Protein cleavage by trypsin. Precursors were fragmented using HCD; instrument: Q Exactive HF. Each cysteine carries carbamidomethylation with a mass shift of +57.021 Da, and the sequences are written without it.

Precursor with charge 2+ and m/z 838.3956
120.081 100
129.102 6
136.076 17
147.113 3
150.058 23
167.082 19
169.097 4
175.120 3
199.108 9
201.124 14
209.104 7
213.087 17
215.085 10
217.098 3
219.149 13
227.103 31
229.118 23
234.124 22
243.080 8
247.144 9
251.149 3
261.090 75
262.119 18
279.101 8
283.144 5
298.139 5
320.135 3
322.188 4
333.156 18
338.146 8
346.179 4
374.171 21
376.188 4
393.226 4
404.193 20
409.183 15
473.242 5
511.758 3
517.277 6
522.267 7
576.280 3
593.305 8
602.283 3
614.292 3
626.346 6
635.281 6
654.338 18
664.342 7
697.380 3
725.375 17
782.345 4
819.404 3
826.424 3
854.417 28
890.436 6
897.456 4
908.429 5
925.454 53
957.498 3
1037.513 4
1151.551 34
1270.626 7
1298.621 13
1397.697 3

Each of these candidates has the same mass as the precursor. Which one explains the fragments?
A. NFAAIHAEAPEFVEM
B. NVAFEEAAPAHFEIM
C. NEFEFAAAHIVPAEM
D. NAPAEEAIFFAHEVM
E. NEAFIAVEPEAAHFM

A

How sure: 0.99
Labelled peaks: 120.081 = immonium F | 150.058 = y1 | 169.097 = int(AP) | 199.108 = int(PE-CO) | 201.124 = int(VE-CO) | 209.104 = int(HA) | 219.149 = int(FV-CO) | 227.103 = int(PE) | 229.118 = int(VE) | 234.124 = a2 | 247.144 = int(FV) | 251.149 = int(IH) | 261.090 = y2-H2O | 262.119 = b2 | 279.101 = y2 | 298.139 = int(EAP) | 320.135 = int(HAE-H2O) | 322.188 = int(AIH) | 333.156 = b3 | 338.146 = int(HAE) | 374.171 = int(PEF) | 376.188 = int(EFV) | 393.226 = int(AAIH) | 404.193 = b4 | 409.183 = int(HAEA) | 473.242 = int(PEFV) | 511.758 = b10++ | 517.277 = b5 | 576.280 = b11++ | 602.283 = int(PEFVE) | 626.346 = a6 | 654.338 = b6 | 697.380 = a7 | 725.375 = b7 | 826.424 = a8 | 854.417 = b8 | 897.456 = a9 | 908.429 = b9-NH3 | 925.454 = b9 | 1151.551 = b11 | 1270.626 = a12 | 1298.621 = b12 | 1397.697 = b13